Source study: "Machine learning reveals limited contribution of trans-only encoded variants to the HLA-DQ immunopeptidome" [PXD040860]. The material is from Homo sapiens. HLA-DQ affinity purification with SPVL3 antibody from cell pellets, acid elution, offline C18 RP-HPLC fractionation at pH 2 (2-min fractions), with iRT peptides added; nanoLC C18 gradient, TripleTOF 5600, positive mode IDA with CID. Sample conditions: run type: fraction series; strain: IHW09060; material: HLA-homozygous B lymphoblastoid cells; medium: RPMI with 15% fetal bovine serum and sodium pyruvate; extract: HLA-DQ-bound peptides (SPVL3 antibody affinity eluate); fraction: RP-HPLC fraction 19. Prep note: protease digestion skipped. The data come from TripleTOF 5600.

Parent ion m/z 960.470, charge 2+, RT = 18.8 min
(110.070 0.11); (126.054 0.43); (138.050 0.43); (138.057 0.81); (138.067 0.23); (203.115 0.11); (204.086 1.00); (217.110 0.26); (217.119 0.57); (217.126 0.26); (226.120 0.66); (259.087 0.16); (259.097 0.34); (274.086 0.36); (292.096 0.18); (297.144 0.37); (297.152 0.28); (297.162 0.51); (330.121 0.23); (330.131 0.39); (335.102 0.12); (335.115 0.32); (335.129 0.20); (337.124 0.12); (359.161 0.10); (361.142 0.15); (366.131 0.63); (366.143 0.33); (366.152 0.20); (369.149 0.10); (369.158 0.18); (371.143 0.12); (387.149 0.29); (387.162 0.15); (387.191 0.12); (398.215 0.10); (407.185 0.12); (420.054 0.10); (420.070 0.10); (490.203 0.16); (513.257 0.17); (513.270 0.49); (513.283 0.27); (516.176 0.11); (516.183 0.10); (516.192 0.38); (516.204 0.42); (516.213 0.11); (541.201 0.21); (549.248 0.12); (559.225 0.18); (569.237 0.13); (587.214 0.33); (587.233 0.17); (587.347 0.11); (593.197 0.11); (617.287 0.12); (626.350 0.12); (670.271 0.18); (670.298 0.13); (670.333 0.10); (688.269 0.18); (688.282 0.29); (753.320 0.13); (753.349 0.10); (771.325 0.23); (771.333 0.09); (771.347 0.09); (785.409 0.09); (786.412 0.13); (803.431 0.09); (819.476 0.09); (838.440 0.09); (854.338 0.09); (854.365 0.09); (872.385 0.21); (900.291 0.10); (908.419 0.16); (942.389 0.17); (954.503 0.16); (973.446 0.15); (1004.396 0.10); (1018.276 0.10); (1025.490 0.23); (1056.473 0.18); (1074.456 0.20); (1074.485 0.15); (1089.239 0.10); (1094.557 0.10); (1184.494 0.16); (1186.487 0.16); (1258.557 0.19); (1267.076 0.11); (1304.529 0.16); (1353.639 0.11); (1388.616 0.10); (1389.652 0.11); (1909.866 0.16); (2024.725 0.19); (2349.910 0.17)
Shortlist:
1. [Acetyl]-SEAGEATTTTTTTLPQAPT (99%)
Modified residues: acetylation on the N-terminus; Matched intensity: 20%; Backbone bonds with an ion: 9 of 18; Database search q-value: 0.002; Protein: Y-box-binding protein 3 (YBX3, P16989); Location: 2-20; Neutral mass: 1918.925 Da; Order not fixed by the main ion series: S1-E2, P15-A17, P18-T19
Ion assignments: y_2 217.119; b_2 259.097; internal-PQA 297.152; b_3 330.131; a_4 359.161; b_4-18 369.149; b_4 387.149; y_5 513.270; b_5 516.192; b_6 587.233; y_6 626.350; b_7-18 670.271; b_7 688.282; b_8-18 771.325; b_11-18 1074.456; b_14-18 1389.652